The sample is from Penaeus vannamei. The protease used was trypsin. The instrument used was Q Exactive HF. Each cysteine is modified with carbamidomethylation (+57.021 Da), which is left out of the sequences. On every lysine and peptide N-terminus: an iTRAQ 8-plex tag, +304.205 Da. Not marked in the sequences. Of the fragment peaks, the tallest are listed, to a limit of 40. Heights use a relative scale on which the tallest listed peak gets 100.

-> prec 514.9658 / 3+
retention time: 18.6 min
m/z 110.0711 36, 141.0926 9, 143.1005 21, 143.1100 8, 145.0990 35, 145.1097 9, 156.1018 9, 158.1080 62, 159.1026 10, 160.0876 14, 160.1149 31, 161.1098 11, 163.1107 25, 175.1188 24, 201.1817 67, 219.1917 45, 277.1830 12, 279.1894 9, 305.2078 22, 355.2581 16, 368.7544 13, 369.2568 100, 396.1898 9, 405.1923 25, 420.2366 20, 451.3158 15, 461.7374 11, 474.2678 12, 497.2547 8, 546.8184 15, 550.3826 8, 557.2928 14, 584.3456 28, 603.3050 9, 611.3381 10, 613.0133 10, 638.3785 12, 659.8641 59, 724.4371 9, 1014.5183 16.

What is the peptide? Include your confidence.
* DHHDLAVK [99%]

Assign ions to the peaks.
- 110.0711: immonium H
- 305.2078: intact tag
- 396.1898: b4-H2O 2+
- 405.1923: b4 2+
- 420.2366: b1
- 451.3158: y1
- 461.7374: b5 2+
- 497.2547: b6 2+
- 550.3826: y2
- 557.2928: b2

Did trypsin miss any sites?
Missed sites: 0.

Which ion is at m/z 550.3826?
m/z 550.3826 corresponds to y2, i.e. the last 2 residues (VK), charge 1+.